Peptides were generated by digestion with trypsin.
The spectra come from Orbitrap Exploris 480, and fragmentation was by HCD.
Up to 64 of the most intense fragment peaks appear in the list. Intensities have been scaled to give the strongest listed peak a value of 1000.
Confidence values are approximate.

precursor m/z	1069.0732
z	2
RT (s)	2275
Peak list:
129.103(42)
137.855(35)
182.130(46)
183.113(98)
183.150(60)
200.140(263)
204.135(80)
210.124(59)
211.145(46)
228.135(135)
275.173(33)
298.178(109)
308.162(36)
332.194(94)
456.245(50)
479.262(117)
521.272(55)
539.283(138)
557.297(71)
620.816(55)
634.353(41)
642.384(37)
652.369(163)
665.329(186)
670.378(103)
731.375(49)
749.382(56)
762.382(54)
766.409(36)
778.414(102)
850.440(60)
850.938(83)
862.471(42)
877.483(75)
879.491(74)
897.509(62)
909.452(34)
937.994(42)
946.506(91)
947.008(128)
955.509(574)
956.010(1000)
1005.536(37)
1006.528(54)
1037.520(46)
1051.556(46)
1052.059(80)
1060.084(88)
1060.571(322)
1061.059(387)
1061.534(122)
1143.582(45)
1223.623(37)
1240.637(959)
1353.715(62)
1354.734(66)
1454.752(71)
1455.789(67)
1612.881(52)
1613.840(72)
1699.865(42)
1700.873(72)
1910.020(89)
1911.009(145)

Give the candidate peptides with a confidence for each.
- QVPLSGTTIPHEVIGEFGAGK | 99%

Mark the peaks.
956.010 = y(19)²⁺ M+1; 1240.637 = y(12); 955.509 = y(19)²⁺; 1060.571 = precursor-NH3²⁺; 200.140 = a(2); 665.329 = y(7); 1911.009 = y(19) M+1; 228.135 = b(2); 947.008 = y(19)-H2O²⁺ M+1; 479.262 = y(5); 298.178 = PLS internal; 778.414 = y(8); 332.194 = y(4); 946.506 = y(19)-H2O²⁺; 1910.020 = y(19); 850.938 = y(17)²⁺ M+1; 204.135 = y(2); 877.483 = y(9); 879.491 = b(9)-H2O; 1700.873 = y(17) M+1; 557.297 = PLSGTT internal; 1455.789 = b(14)-NH3; 1353.715 = y(13); 897.509 = b(9); 183.150 = PL-CO internal; 850.440 = y(17)²⁺; 210.124 = b(2)-H2O; 620.816 = y(12)²⁺; 1006.528 = y(10); 456.245 = PLSGT internal; 211.145 = PL internal; 1143.582 = y(11); 1699.865 = y(17); 129.103 = y(1)-H2O; 1223.623 = y(12)-NH3; 308.162 = b(3)-NH3; 766.409 = b(8)-H2O; 275.173 = y(3)

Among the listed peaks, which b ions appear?
b2 and b9.

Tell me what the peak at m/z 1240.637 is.
That peak, m/z 1240.637, is y(12): the last 12 residues (PHEVIGEFGAGK), charge 1+.